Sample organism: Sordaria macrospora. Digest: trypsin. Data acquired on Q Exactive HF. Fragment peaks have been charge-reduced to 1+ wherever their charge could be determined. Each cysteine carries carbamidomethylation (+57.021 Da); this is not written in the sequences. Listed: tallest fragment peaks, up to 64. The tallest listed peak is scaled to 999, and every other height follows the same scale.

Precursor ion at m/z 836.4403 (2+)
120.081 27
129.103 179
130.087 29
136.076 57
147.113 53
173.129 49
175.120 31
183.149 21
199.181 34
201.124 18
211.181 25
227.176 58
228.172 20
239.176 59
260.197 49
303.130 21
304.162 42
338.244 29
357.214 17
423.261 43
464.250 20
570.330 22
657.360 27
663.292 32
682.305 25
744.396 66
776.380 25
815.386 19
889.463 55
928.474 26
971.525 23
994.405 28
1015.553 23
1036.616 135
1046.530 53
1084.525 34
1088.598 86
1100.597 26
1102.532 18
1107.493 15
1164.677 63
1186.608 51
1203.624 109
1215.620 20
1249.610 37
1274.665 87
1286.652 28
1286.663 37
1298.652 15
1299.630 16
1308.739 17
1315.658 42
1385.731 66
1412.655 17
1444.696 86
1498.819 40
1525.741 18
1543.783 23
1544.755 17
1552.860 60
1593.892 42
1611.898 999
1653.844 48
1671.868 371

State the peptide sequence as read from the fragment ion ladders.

The neutral mass is 1670.866 Da for the 2+ precursor at m/z 836.4403.

y fragments, read from the C-terminus, starting with one water and one proton (19.018):
y1 147.113: +128.095 = K
y2 260.197: +113.084 = L/I
y3 423.261: +163.064 = Y
y4 570.330: +147.069 = F
y5 657.360: +87.030 = S
y6 744.396: +87.036 = S
y8 971.525: +227.129 = a gap (could be A + R, or L/I + N, or Q + V, in either order)
y10 1186.608: +215.083 = a gap (could be N + T, or Q + S, in either order)
y11 1315.658: +129.050 = E
y12 1444.696: +129.038 = E
y13 1543.783: +99.087 = V
Subtracting the last y ion from MH+: 128.09 = K

Start at 1.007 (a proton) and follow the b series from the N-terminus:
b2 228.172: +227.165 = a gap (could be K + V, in either order)
b3 357.214: +129.042 = E
b 815.386: +458.172 = a gap of unknown composition
b 928.474: +113.088 = L/I
b 1102.532: +174.058 = possibly S + S
b 1249.610: +147.078 = F
b 1412.655: +163.045 = Y
b 1525.741: +113.086 = L/I
The gap from the last b ion to the whole peptide (MH+, less water) is 128.12, which corresponds to K

b 815.386 plus y 971.525 differs from the neutral mass plus two protons by 114.03 = N

Result: KVEE<215.083>NLSSFYLK, incomplete where a mass is shown. I and L are not distinguished.

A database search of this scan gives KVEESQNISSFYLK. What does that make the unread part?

The gap of 215.083 is SQ, calculated 215.091.
Its calculated mass is 1670.852 Da, and the precursor gives 1670.866.

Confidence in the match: 0.99
Assigned peaks: 147.113 [y(1)], 260.197 [y(2)], 423.261 [y(3)], 570.330 [y(4)], 657.360 [y(5)], 744.396 [y(6)], 971.525 [y(8)], 1186.608 [y(10)], 1315.658 [y(11)], 1444.696 [y(12)], 1543.783 [y(13)], 228.172 [b(2)], 357.214 [b(3)], 815.386 [b(7)], 928.474 [b(8)], 1102.532 [b(10)], 1249.610 [b(11)], 1412.655 [b(12)], 1525.741 [b(13)], 129.103 [y(1)-H2O], 130.087 [y(1)-NH3], 1084.525 [b(10)-H2O], 1671.868 [precursor], 120.081 [imm(F)], 136.076 [imm(Y)]